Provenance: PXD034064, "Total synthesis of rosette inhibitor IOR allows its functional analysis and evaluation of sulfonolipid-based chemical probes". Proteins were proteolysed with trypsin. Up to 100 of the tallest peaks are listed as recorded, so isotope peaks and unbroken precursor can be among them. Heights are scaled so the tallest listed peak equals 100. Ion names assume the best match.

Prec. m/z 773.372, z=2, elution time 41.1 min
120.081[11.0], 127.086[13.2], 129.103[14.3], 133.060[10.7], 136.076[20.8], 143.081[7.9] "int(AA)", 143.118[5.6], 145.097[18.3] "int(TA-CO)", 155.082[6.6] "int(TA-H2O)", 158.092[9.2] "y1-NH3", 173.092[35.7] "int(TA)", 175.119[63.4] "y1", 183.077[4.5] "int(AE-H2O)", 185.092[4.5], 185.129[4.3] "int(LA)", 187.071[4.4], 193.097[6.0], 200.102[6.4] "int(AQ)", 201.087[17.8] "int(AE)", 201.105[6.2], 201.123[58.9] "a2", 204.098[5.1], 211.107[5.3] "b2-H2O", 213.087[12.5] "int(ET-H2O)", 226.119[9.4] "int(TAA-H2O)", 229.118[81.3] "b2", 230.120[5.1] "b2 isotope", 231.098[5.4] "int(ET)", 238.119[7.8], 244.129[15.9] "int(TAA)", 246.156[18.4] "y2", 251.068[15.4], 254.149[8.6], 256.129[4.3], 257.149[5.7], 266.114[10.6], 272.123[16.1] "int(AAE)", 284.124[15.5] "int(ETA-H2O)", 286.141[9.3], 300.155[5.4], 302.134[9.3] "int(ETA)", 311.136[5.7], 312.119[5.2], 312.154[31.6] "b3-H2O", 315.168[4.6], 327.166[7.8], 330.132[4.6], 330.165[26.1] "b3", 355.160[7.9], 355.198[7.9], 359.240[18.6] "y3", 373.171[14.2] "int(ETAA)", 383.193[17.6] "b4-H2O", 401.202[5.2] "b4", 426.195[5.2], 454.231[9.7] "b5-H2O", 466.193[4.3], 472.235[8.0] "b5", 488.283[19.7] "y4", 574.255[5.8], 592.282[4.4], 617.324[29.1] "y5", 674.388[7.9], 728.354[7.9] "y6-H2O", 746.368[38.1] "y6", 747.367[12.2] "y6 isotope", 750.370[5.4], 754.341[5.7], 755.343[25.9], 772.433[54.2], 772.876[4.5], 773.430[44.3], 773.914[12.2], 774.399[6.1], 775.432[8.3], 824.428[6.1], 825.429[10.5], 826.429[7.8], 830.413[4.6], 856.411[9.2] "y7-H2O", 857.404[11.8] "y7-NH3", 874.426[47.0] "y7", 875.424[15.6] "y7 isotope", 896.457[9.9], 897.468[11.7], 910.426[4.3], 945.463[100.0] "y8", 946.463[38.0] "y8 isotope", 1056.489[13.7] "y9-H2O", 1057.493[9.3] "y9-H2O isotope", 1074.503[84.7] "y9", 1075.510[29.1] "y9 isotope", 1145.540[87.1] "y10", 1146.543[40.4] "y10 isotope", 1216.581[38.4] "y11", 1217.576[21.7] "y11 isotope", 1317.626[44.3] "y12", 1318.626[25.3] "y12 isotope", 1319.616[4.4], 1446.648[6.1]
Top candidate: VETAAEAQEEELAR
Certainty: 0.99
Modifications: none
Bonds covered: 12 of 13
Source protein: ATP-dependent helicase NAM7 (PTSG_02750, F2U375)
Order not fixed by the main ion series: V1-E2